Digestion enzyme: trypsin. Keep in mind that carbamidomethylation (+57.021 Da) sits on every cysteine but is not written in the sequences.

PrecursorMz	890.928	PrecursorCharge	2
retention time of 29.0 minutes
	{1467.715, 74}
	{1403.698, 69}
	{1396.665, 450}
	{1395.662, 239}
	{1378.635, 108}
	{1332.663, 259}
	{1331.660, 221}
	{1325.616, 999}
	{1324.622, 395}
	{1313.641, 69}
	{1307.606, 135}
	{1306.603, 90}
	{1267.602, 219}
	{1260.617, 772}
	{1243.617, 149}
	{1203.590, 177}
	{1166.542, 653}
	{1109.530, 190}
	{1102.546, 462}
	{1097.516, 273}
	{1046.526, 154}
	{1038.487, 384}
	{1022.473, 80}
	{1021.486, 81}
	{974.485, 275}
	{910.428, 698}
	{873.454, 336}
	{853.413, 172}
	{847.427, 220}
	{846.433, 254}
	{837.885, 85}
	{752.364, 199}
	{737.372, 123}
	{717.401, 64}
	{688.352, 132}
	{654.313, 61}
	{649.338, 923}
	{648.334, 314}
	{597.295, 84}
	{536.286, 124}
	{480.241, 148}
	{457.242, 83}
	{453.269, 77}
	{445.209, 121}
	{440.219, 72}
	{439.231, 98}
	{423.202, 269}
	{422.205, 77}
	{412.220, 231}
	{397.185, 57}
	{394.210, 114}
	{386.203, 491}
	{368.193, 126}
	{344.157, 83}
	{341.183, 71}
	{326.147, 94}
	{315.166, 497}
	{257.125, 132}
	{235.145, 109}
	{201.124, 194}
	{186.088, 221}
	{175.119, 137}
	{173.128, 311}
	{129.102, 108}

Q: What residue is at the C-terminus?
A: Arginine, i.e. R.

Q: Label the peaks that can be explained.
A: a2 at 173.128, y1 at 175.119, internal NA at 186.088, b2 at 201.124, internal NAA at 257.125, b3 at 315.166, b4-18 at 368.193, b4 at 386.203, y3 at 423.202, b5-18 at 439.231, b5-17 at 440.219, b5 at 457.242, y4 at 536.286, b7-18 at 597.295, b8-18 at 654.313, y6 at 752.364, y8-64 at 846.433, y17^2+ at 847.427, y7 at 853.413, y8 at 910.428, y9-64 at 974.485, y9 at 1038.487, y11-64 at 1102.546, y10 at 1109.530, y11 at 1166.542, y12-64 at 1203.590, y13-64 at 1260.617, y12 at 1267.602, y13-18 at 1306.603, y13-17 at 1307.606, y13 at 1324.622, y14-64 at 1331.660, y14-64 13C at 1332.663, y14-17 at 1378.635, y14 at 1395.662

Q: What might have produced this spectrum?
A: SLNAAGTGAQGTSELTM(ox)R
How sure: 99%